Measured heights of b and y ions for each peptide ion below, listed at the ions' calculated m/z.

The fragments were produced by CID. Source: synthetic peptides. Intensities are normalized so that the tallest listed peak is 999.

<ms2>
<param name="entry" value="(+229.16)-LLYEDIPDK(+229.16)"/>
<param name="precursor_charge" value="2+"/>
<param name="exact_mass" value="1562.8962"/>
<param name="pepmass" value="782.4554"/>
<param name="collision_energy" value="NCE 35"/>
<mass>343.254 376.276 456.338 491.303 588.355 619.402 701.440 748.444 816.466 863.471 945.509 976.555 1108.572 1188.635 1221.656</mass>
<intensity>180 569 190 40 589 130 679 160 110 999 110 370 180 340 140</intensity>
<assignment>"b1" "y1" "b2" "y2" "y3" "b3" "y4" "b4" "y5" "b5" "y6" "b6" "y7" "b8" "y8"</assignment>
</ms2>

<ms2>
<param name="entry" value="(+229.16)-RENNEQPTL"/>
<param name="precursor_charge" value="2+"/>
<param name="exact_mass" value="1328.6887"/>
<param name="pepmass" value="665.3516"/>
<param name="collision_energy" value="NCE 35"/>
<mass>233.150 330.202 372.204 386.271 436.725 458.261 500.754 515.314 549.281 587.304 599.804 629.357 743.400 815.389 872.442 1000.501</mass>
<intensity>60 260 70 50 330 40 739 50 260 20 589 50 70 10 390 999</intensity>
<assignment>"y2" "y3" "b4^2" "b1" "b5^2" "y4" "b6^2" "b2" "b7^2" "y5" "b8^2" "b3" "b4" "y7" "b5" "b6"</assignment>
</ms2>

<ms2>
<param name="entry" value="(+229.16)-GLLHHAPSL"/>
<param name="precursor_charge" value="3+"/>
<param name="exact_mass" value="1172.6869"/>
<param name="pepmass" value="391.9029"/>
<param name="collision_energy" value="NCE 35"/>
<mass>132.102 219.134 316.187 325.713 331.174 387.224 400.276 429.761 478.287 513.360 521.803 524.283 650.419</mass>
<intensity>140 60 120 10 20 60 20 859 200 999 809 40 50</intensity>
<assignment>"y1" "y2" "y3" "b4^2" "y6^2" "y4" "b2" "b6^2" "b7^2" "b3" "b8^2" "y5" "b4"</assignment>
</ms2>

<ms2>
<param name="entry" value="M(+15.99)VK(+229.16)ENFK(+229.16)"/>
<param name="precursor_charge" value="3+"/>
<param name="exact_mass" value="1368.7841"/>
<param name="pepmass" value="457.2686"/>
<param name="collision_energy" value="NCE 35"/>
<mass>247.111 262.176 302.688 319.197 367.209 376.276 383.718 424.231 497.765 523.344 562.347 604.369 611.882 637.387 766.430</mass>
<intensity>156 31 437 31 375 999 125 780 562 687 250 62 62 219 94</intensity>
<assignment>"b2" "y2^2" "b3^2" "y3^2" "b4^2" "y1" "y4^2" "b5^2" "b6^2" "y2" "y5^2" "b3" "y6^2" "y3" "y4"</assignment>
</ms2>